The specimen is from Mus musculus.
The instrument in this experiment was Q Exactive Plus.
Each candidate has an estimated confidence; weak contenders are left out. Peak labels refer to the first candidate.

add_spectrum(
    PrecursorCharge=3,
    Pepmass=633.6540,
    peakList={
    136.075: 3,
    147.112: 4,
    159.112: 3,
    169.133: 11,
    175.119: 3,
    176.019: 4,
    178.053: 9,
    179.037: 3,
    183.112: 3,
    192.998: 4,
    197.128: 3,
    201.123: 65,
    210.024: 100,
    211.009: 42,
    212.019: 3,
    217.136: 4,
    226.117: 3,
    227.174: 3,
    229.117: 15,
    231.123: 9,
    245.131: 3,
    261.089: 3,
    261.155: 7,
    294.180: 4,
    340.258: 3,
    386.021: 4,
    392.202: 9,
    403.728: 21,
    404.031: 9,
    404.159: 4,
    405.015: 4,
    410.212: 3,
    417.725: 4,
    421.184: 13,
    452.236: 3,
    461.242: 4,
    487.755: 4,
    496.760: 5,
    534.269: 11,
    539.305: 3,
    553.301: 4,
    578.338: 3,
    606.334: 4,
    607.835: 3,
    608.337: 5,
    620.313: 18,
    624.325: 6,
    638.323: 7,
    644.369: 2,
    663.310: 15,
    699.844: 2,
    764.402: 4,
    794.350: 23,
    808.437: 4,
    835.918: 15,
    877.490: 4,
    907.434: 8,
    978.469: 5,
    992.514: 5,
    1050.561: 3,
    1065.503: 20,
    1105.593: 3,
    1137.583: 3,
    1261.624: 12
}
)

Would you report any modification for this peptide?
Yes, list carbamidomethylation on C15.

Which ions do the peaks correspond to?
* 147.11 = y1
* 261.16 = y2
* 421.18 = y3
* 534.27 = y4
* 663.31 = y5
* 794.35 = y6
* 907.43 = y7
* 978.47 = y8
* 1065.50 = y9
* 1261.62 = y11
* 699.84 = y12²⁺
* 835.92 = y15²⁺
* 229.12 = b2
* 638.32 = b6
* 417.73 = b8²⁺
* 461.24 = b9²⁺
* 992.51 = b10
* 496.76 = b10²⁺
* 1105.59 = b11
* 553.30 = b11²⁺
* 404.16 = y3-NH3
* 620.31 = b6-H2O
* 452.24 = b9-H2O²⁺
* 487.76 = b10-H2O²⁺
* 201.12 = a2
* 169.13 = PV-CO internal
* 197.13 = PV internal
* 217.14 = LM-CO internal
* 245.13 = LM internal
* 261.09 = ME internal
* 410.21 = SGKH internal

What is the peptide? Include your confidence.
DLSGKHPVSALMEIC[+57.0215]NK [secure, 99%]

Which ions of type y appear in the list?
y1, y2, y3, y4, y5, y6, y7, y8, y9, y11, y12 and y15.